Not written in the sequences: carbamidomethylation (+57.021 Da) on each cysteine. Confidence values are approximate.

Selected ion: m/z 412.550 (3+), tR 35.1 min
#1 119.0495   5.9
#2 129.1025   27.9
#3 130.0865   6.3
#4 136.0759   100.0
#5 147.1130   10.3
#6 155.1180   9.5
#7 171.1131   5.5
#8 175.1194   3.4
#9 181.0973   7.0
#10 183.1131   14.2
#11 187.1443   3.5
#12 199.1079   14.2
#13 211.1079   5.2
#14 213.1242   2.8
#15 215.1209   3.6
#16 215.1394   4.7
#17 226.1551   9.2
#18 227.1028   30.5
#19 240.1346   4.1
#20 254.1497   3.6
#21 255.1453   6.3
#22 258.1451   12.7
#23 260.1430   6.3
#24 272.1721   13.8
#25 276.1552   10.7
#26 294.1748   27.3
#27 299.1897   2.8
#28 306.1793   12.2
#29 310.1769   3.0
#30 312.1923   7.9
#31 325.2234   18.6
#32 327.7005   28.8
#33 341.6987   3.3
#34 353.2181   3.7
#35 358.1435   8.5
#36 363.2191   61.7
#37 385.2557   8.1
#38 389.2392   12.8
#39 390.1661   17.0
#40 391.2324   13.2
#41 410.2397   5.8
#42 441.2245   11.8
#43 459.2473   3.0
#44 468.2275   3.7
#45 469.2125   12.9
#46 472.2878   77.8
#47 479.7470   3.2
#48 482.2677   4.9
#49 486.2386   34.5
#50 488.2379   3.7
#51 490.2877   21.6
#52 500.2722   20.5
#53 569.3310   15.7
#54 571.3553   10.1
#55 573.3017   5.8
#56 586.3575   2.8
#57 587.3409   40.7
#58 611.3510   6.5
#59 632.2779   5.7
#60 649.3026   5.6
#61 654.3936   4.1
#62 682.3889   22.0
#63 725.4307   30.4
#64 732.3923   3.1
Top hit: KMPEYPTLQ[Deamidated]K - confident, 99%
Modifications: deamidation on Q9; Elemental formula: C56H90N12O17S; Intensity explained: 44%; From protein: Cyclin-dependent kinase 19 (CDK19, Q9BWU1); Protein positions: 272-281; Taxon: Homo sapiens; Neutral mass: 1234.628 Da; Order taken from the database: K1-M2, P3-E4
Peak annotations:
m/z 136.0759: immonium Y
m/z 587.3409: y5+
m/z 486.2386: b4+
m/z 129.1025: y1-H2O+
m/z 294.1748: y5++
m/z 490.2877: y4+
m/z 390.1661: int. PEY
m/z 569.3310: y5-H2O+
m/z 469.2125: b4-NH3+
m/z 389.2392: y3+
m/z 258.1451: y2-H2O+
m/z 276.1552: y2+
m/z 147.1130: y1+
m/z 358.1435: int. MPE
m/z 312.1923: int. PTL
m/z 260.1430: b2+
m/z 130.0865: y1-NH3+
m/z 632.2779: b5-NH3+
m/z 649.3026: b5+
m/z 468.2275: b4-H2O+
m/z 479.7470: y8-H2O++
m/z 732.3923: y6-H2O+

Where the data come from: The sample was obtained from Homo sapiens. The protease used was trypsin. The fragmentation method was HCD.